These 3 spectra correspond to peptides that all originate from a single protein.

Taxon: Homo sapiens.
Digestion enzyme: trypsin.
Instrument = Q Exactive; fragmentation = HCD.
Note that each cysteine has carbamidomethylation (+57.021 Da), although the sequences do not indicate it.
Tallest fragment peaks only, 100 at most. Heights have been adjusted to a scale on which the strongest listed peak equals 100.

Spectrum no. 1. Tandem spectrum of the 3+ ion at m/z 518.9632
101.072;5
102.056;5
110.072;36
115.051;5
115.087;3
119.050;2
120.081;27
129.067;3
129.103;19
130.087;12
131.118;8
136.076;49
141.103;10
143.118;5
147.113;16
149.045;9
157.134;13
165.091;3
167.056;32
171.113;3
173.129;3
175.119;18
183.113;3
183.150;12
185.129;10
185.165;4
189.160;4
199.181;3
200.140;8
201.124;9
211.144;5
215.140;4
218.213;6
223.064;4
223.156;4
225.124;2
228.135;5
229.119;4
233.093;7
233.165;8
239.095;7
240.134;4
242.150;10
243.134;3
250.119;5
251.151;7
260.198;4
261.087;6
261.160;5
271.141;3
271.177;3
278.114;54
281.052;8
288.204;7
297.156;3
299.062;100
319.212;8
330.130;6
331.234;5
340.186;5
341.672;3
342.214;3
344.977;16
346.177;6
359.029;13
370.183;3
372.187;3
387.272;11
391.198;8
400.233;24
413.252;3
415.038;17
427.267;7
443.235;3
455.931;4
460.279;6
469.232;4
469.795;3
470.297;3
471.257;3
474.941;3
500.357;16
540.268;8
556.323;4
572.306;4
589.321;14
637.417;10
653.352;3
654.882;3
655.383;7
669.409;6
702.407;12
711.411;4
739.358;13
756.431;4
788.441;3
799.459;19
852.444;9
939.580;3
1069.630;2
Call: LAK(gg)VETPLEEAIK
Certainty: secure
What each peak is:
Imm-E 102.056
y1-H2O 129.103
y1-NH3 130.087
y1 147.113
a2 157.134
b2 185.129
y2 260.198
y3 331.234
y7++ 400.233
b3 427.267
y4 460.279
y5 589.321
b5 655.383
y6 702.407
b6 756.431
y7 799.459

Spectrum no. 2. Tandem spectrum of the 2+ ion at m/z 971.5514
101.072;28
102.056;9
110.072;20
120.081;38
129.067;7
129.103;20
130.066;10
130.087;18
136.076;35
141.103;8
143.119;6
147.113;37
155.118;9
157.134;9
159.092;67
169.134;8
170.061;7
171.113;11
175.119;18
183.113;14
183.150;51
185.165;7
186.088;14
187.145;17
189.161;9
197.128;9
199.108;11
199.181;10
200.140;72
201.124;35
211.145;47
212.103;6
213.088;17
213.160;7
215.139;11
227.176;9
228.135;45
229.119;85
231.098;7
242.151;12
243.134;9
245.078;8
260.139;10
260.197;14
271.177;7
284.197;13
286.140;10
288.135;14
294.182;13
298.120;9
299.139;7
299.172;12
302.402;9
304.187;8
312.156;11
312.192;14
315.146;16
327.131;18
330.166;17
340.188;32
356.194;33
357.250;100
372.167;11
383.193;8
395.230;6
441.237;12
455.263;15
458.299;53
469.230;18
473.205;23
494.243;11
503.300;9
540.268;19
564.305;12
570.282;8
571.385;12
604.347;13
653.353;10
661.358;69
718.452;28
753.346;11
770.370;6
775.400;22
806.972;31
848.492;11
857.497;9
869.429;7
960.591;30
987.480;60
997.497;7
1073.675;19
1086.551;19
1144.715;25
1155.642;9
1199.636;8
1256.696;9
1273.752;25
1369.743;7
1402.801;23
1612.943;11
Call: VETPLEEAIK(gg)FLTPLK
Certainty: secure
What each peak is:
Imm-E 102.056
Imm-F 120.081
y1-H2O 129.103
y1-NH3 130.087
y1 147.113
a2 201.124
b2 229.119
y2 260.197
internal TPL-H2O 294.182
b3-H2O 312.156
internal TPL 312.192
b3 330.166
internal PLE 340.188
y3 357.250
internal ETPL 441.237
y4 458.299
internal PLEE 469.230
internal IK(gg)F 503.300
internal PLEEA 540.268
y5 571.385
internal K(gg)FLT 604.347
internal PLEEAI 653.353
y6 718.452
y13++ 806.972
y14-H2O++ 848.492
y14++ 857.497
b8 869.429
y7 960.591
y8 1073.675
y9 1144.715
y10 1273.752
y11 1402.801
y13 1612.943

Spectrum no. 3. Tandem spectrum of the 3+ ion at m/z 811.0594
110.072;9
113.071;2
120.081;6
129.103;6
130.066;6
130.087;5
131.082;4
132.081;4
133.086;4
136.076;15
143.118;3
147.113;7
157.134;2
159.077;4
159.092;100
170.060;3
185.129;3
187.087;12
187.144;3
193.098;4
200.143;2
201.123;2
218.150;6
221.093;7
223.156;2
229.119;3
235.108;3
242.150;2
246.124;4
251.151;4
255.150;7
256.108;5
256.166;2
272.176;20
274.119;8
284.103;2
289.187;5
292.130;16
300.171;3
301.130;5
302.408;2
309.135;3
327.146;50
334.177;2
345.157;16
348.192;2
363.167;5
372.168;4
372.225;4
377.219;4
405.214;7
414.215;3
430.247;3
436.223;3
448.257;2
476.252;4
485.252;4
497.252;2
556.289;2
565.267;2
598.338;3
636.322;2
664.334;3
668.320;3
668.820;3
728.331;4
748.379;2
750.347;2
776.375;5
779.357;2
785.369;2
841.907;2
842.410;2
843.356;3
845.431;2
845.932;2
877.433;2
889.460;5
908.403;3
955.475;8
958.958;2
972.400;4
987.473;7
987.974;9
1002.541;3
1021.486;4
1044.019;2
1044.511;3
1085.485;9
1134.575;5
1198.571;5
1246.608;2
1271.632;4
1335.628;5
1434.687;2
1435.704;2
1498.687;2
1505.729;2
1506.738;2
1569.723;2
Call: ASWIGYAIAYHLLEDYEM(ox)AAK
Certainty: secure
What each peak is:
Imm-H 110.072
y1-H2O 129.103
y1-NH3 130.087
a2 131.082
Imm-Y 136.076
y1 147.113
internal AI-CO 157.134
b2 159.077
Imm-W 159.092
internal AI 185.129
internal GY-CO 193.098
y2-NH3 201.123
y2 218.150
internal GY 221.093
internal HL-CO 223.156
internal YA 235.108
internal SW-CO 246.124
internal HL 251.151
internal SW-H2O 256.108
internal AIA 256.166
internal WI-CO 272.176
internal SW 274.119
y3 289.187
internal GYA 292.130
internal WI 300.171
internal YH 301.130
b3-H2O 327.146
internal IGY 334.177
b3 345.157
internal YAI 348.192
internal AYH 372.168
y4-CH4SO 372.225
internal IGYA 405.214
internal YHL 414.215
y4 436.223
internal IAYH 485.252
b5-H2O 497.252
y5 565.267
y11-CH4SO++ 636.322
y6-CH4SO 664.334
y11++ 668.320
y11++ 13C 668.820
y6 728.331
y7-CH4SO 779.357
y13++ 785.369
y14++ 841.907
y14++ 13C 842.410
y7 843.356
y15-CH4SO++ 845.431
y15-CH4SO++ 13C 845.932
y15++ 877.433
y8-CH4SO 908.403
y17-CH4SO++ 955.475
y16++ 958.958
y8 972.400
y17++ 987.473
y17++ 13C 987.974
y9-CH4SO 1021.486
y18++ 1044.019
y18++ 13C 1044.511
y9 1085.485
y10-CH4SO 1134.575
y10 1198.571
y11-CH4SO 1271.632
y11 1335.628
y12-CH4SO 1434.687
y12 1498.687
y13-CH4SO 1505.729
y13-CH4SO 13C 1506.738
y13 1569.723

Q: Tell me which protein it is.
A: N-alpha-acetyltransferase 15, NatA auxiliary subunit (NAA15, Q9BXJ9).

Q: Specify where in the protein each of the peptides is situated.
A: ASWIGYAIAYHLLEDYEMAAK (149-169), LAKVETPLEEAIK (647-659), VETPLEEAIKFLTPLK (650-665).

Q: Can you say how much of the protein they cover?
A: A total of 40 of 866 residues (5%).